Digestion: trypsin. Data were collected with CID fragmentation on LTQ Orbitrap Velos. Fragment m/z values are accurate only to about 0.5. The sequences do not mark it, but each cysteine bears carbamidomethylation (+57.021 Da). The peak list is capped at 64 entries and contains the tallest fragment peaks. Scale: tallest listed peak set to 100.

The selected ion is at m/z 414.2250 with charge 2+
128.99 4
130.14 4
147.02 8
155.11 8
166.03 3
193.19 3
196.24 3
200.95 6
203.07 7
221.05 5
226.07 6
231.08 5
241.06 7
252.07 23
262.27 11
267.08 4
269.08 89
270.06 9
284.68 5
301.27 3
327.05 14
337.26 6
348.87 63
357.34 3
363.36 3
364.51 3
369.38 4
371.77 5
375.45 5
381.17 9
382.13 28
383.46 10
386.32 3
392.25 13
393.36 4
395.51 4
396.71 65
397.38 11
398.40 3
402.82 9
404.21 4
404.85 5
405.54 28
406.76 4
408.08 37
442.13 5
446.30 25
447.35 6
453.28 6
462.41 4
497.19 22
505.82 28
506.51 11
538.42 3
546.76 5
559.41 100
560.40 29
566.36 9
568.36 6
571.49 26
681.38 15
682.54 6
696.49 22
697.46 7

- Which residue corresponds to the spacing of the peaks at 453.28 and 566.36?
  The peaks are 113.08 apart, matching leucine or isoleucine (L/I) with residue mass 113.08.

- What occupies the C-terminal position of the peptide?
  Lysine, K.

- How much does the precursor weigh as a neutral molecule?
  Take the m/z, subtract 1.00728, multiply what remains by 2, and you get 826.435 Da.

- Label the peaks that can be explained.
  [(147.02, "y1+ +K"), (262.27, "y2+ +D"), (446.30, "y4+ +AI"), (559.41, "y5+ +L"), (696.49, "y6+ +H"), (348.87, "y6++"), (269.08, "b2+ +MH"), (382.13, "b3+ +L"), (453.28, "b4+ +A"), (566.36, "b5+ +I"), (681.38, "b6+ +D"), (357.34, "y3-H2O+"), (241.06, "a2+"), (405.54, "p-H2O++"), (447.35, "y4+ isotope"), (560.40, "y5+ isotope"), (682.54, "b6+ isotope"), (697.46, "y6+ isotope")]

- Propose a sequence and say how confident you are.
  MHLAIDK [secure, 99%]

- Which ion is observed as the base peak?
  m/z 559.41, ion y5+, the last 5 residues (LAIDK), charge 1+.

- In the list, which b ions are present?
  b2, b3, b4, b5 and b6.

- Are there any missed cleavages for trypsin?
  Missed cleavages: none.

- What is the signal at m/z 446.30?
  Assignment for m/z 446.30: y4+, i.e. the last 4 residues (AIDK), charge 1+.